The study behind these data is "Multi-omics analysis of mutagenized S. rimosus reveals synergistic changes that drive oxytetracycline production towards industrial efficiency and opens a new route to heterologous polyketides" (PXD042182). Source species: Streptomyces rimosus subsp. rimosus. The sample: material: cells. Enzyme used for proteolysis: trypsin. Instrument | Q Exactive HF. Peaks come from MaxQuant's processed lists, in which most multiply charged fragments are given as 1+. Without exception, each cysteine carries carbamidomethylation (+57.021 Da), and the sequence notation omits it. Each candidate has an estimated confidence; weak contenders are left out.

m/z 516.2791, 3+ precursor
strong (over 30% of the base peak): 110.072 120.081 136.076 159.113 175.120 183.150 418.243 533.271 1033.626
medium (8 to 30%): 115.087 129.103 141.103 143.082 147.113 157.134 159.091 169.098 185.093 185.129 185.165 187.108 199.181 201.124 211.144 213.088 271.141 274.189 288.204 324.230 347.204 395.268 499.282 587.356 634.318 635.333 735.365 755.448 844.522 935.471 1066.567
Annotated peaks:
175.120 → y1 +R
347.204 → y3 +AT
418.243 → y4 +A
533.271 → y5 +D
634.318 → y6 +T
735.365 → y7 +T
1066.567 → y10 +LAF
143.082 → b2 +AA
271.141 → b3 +Q
935.471 → y9-H2O
115.087 → a2
324.230 → int. PIL
395.268 → int. PILA
120.081 → F immonium
Suggested sequence: AAQPILAFTTDAATR - 99%
Modifications: none | Formula: C68H111N19O22 | Precursor error: +0.2 ppm | Share of listed intensity explained: 43% | Bond coverage: 9 of 14 | Protein: Pyruvate kinase (pyk1, A0ABY3YYB1) | Species: Streptomyces rimosus | Order not fixed by the main ion series: P4-I5, L6-F8, A13-T14